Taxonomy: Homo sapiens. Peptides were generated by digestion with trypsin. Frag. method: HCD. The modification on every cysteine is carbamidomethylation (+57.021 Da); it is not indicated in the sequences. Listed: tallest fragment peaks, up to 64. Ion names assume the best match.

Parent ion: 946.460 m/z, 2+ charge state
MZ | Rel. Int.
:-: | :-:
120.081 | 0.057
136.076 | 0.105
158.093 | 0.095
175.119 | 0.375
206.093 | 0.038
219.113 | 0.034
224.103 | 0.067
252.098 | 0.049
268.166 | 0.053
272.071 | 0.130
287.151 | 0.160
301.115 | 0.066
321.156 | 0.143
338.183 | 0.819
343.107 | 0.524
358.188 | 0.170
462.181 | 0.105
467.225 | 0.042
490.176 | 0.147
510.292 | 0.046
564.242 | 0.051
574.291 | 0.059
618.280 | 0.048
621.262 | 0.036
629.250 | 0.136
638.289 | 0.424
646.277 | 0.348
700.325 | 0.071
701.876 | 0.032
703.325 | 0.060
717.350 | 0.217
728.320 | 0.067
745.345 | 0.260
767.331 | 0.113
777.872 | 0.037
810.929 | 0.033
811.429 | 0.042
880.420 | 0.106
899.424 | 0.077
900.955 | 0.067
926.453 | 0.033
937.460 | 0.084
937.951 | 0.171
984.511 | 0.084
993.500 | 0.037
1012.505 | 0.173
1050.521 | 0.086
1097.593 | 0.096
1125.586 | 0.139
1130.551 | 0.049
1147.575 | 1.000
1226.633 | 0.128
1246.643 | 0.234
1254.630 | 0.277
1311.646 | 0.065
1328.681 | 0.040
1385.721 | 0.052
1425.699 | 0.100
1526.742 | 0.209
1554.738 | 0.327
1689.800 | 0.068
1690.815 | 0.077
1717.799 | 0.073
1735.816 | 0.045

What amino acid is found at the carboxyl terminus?
The residue is arginine (R).

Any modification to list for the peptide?
Yes. To be listed: cyclisation to pyroglutamate on the N-terminus.

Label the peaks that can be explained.
y1 +R 175.12, y2 +Y 338.18, y3 +E 467.23, y5 +GN 638.29, y6 +E 767.33, y7 +I 880.42, y8 +L 993.50, y9 +G 1050.52, y10 +P 1147.58, y10 2+ 574.29, y11 +V 1246.64, y12 2+ +R 701.88, y14 2+ +AF 810.93, b2 +[Gln->pyro-Glu]-QC 272.07, b3 +A 343.11, b4 +F 490.18, b5 +R 646.28, b6 +V 745.35, b8 +PG 899.42, b9 +L 1012.51, b10 +I 1125.59, b11 +E 1254.63, b12 +G 1311.65, b13 +N 1425.70, b14 +E 1554.74, b14 2+ 777.87, b15 +Y 1717.80, y1-NH3 158.09, y2-NH3 321.16, y4-NH3 564.24, y5-NH3 621.26, y10-NH3 1130.55, y12-NH3 1385.72, b5-NH3 629.25, b6-NH3 728.32, a4 462.18, a5 618.28, a6 717.35, a9 984.51, a10 1097.59, a11 1226.63, a14 1526.74, a15 1689.80, p-H2O 2+ 937.46, p-NH3 2+ 937.95, int AF 219.11, int PGL 268.17, int EGN 301.12, int PGLIE 510.29, Imm-F 120.08, Imm-Y 136.08, y14 2+ isotope 811.43, a15 isotope 1690.82

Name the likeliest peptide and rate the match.
1. [Gln->pyro-Glu]-QCAFRVPGLIEGNEYR | secure

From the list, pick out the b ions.
b2, b3, b4, b5, b6, b8, b9, b10, b11, b12, b13, b14 and b15.

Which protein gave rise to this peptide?
Titin (TTN, Q8WZ42), residues 18788 to 18803.

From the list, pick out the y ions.
y1, y2, y3, y5, y6, y7, y8, y9, y10, y11, y12 and y14.